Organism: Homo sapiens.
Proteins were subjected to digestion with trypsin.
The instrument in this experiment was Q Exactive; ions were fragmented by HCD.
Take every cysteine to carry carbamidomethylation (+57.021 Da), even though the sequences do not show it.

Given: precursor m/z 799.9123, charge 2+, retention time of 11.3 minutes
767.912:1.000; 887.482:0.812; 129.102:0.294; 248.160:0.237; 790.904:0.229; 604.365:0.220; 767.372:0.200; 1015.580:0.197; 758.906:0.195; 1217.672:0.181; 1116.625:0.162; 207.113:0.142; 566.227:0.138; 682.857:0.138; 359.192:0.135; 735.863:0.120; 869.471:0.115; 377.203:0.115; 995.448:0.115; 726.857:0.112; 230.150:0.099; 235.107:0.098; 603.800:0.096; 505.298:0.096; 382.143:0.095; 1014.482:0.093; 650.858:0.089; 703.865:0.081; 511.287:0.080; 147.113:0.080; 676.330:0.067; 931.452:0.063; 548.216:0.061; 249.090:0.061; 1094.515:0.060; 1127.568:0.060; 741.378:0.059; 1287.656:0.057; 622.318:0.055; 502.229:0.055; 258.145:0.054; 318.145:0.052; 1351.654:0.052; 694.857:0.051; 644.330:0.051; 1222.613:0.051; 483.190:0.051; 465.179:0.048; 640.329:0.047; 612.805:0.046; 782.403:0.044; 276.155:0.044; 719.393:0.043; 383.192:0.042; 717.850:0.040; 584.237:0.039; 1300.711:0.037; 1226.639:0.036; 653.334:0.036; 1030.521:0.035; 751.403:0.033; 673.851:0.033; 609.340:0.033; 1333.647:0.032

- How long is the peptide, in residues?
  14 residues.

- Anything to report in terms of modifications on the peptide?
  Yes, the peptide is modified: oxidation on M3.

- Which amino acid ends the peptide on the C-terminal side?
  K = lysine.

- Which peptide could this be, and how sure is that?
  {"SFM(ox)TTKPADVKETK": 0.99}

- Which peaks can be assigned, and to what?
  y1 147.113; y2 248.160; y3 377.203; y4 505.298; y5 604.365; y6 719.393; y8 887.482; y9 1015.580; y10 1116.625; y11 1217.672; y11^2+ 609.340; y12^2+ 682.857; b2 235.107; b3 382.143; b4 483.190; b5 584.237; b9 995.448; b10 1094.515; b11 1222.613; b12 1351.654; b12^2+ 676.330; b13^2+ 726.857; y1-H2O 129.102; y2-H2O 230.150; y3-H2O 359.192; y8-H2O 869.471; y12-CH4SO 1300.711; y12-CH4SO^2+ 650.858; y12-H2O^2+ 673.851; b3-CH4SO 318.145; b4-H2O 465.179; b5-H2O 566.227; b9-CH4SO 931.452; b10-CH4SO 1030.521; b12-CH4SO 1287.656; b12-H2O 1333.647; b13-H2O^2+ 717.850; a2 207.113; prec-CH4SO^2+ 767.912; prec-H2O^2+ 790.904; int. M(ox)T 249.090; int. KE 258.145; int. PADV 383.192; int. PADVK 511.287; int. PADVKE 640.329

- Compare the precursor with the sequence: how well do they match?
  The computed m/z is 799.9084; the error is therefore +4.9 ppm.

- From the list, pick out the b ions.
  b2, b3, b4, b5, b9, b10, b11, b12 and b13.

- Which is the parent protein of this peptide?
  Cardiomyopathy-associated protein 5 (CMYA5, Q8N3K9), residues 1868 to 1881.